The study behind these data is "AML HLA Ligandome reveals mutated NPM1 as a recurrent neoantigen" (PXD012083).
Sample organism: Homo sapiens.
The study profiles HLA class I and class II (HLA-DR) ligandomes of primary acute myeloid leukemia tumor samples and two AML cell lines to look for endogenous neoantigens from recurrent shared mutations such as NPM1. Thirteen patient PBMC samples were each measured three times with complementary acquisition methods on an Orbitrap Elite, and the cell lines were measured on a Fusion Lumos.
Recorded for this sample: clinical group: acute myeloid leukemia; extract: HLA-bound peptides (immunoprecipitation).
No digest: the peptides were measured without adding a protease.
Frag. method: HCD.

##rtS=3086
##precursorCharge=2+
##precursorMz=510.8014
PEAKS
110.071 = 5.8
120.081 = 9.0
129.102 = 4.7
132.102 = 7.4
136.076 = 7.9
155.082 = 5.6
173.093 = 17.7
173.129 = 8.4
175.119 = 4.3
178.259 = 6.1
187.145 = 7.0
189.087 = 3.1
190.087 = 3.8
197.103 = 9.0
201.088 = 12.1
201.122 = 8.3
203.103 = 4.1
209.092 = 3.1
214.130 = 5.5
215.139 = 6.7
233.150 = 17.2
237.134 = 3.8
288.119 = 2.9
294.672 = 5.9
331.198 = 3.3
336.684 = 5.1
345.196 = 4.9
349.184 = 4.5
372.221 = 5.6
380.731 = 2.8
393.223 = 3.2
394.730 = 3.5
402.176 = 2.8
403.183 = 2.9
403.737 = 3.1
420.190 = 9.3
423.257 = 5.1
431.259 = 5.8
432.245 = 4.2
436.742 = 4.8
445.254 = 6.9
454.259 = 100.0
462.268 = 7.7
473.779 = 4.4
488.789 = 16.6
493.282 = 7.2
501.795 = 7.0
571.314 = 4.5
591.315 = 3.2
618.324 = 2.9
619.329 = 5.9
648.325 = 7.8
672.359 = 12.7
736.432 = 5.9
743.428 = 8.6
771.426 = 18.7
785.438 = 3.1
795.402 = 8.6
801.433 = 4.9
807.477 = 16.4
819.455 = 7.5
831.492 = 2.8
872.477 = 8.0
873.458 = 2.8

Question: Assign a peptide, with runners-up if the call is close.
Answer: GRAFRTVTL 99%

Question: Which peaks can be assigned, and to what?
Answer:
- b7-NH3, 771.426
- y2, 233.150
- y7, 807.477
- b6-NH3, 672.359
- b2-NH3, 197.103
- F immonium, 120.081
- b8-NH3, 872.477
- y1, 132.102
- p-H2O++, 501.795
- b8++, 445.254
- y2-H2O, 215.139
- y6, 736.432
- b5++, 294.672
- b2, 214.130
- b6-NH3++, 336.684
- b6++, 345.196
- b8-NH3++, 436.742
- b5-NH3, 571.314
- y8-NH3++, 473.779
- b7++, 394.730

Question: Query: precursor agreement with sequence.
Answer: The calculated value is m/z 510.8011, and the resulting error is +0.6 ppm.